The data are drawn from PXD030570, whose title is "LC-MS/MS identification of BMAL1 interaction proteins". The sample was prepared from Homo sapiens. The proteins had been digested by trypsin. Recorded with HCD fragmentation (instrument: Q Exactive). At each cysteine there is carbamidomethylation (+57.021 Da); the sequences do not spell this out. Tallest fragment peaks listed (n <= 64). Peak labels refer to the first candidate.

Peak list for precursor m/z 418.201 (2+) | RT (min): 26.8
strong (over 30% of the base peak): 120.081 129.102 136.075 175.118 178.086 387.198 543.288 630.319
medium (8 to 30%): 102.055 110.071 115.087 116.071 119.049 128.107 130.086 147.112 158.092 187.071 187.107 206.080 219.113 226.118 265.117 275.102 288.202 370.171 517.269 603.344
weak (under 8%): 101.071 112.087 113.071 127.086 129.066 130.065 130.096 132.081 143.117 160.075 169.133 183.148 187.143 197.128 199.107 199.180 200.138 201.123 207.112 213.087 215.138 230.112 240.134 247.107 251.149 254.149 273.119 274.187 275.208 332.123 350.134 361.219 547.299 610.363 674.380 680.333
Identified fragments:
mz,ion
175.12,y1 +R
387.20,y3 +PD
543.29,y5 +GV
630.32,y6 +S
206.08,b1 +(ac)-Y
350.13,b3 +SG
158.09,y1-NH3
273.12,y2-NH3
370.17,y3-NH3
275.10,b2-H2O
332.12,b3-H2O
178.09,a1
265.12,a2
169.13,internal VP-CO
197.13,internal VP
213.09,internal PD
254.15,internal GVP
112.09,immonium R-NH3
136.08,immonium Y
First choice: (ac)-YSGVPDR [90%]
Modifications: acetylation on the N-terminus | Theoretical neutral mass: 834.3872 Da | Explained intensity: 51% | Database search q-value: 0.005 | Measured neutral mass: 834.387 Da | Order taken from the database: P5-D6